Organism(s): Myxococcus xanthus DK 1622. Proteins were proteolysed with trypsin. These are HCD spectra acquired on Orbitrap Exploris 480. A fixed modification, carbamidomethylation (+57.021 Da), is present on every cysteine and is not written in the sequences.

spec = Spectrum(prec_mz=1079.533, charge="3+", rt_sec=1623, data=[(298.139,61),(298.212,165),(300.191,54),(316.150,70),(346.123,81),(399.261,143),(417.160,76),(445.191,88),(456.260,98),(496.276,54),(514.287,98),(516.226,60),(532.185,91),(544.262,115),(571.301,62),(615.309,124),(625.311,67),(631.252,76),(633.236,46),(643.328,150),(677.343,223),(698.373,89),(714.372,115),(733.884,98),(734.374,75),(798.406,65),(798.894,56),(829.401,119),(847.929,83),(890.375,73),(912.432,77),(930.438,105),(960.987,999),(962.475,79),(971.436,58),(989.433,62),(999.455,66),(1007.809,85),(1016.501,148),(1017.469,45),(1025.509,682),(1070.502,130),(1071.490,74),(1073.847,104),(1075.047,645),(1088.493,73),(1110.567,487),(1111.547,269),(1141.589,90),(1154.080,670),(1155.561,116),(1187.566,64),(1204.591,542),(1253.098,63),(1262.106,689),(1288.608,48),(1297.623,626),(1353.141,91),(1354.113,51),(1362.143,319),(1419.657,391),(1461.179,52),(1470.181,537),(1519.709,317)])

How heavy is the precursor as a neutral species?
With 1.00728 as the proton mass, (m/z − 1.00728) × 3 = 3235.577 Da.

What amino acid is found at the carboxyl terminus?
The residue is arginine (R).

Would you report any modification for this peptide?
No, none.

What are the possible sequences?
  VVVTDEADTSAVEPEVELPDATRDELPPSR (99%)

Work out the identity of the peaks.
960.987 [y17++] | 1262.106 [y23++] | 1025.509 [y18++] | 1154.080 [y21++] | 1075.047 [y19++] | 1297.623 [y24++] | 1204.591 [y22++] | 1470.181 [y27++] | 1110.567 [y20++] | 1419.657 [y26++] | 1362.143 [y25++] | 1519.709 [y28++] | 677.343 [y12++] | 298.212 [b3+] | 643.328 [b6+] | 1016.501 [y18-H2O++] | 399.261 [b4+] | 1070.502 [b11-H2O+] | 829.401 [b8+] | 714.372 [b7+] | 930.438 [b9+] | 1073.847 [parent-NH3+++] | 514.287 [b5+] | 456.260 [y4+] | 733.884 [y13++] | 1353.141 [y25-H2O++] | 1141.589 [y10+] | 698.373 [y6+] | 445.191 [int(VTDE)] | 847.929 [y15++] | 346.123 [int(TDE)] | 912.432 [b9-H2O+] | 417.160 [int(TDEA)] | 1088.493 [b11+] | 316.150 [int(VTD)] | 625.311 [b6-H2O+] | 999.455 [b10-H2O+] | 798.406 [y14++] | 1187.566 [b12+] | 1253.098 [y23-H2O++] | 571.301 [y10++] | 298.139 [int(VTD-H2O)] | 300.191 [int(VVT)] | 496.276 [b5-H2O+] | 1461.179 [y27-H2O++] | 1288.608 [y24-H2O++] | 1017.469 [b10+]

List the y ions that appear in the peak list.
y4, y6, y10, y12, y13, y14, y15, y17, y18, y19, y20, y21, y22, y23, y24, y25, y26, y27 and y28.

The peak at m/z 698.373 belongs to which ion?
The peak at m/z 698.373 is y6+: the last 6 residues (ELPPSR), charge 1+.

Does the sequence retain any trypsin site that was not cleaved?
Yes; the enzyme missed 1, after R23.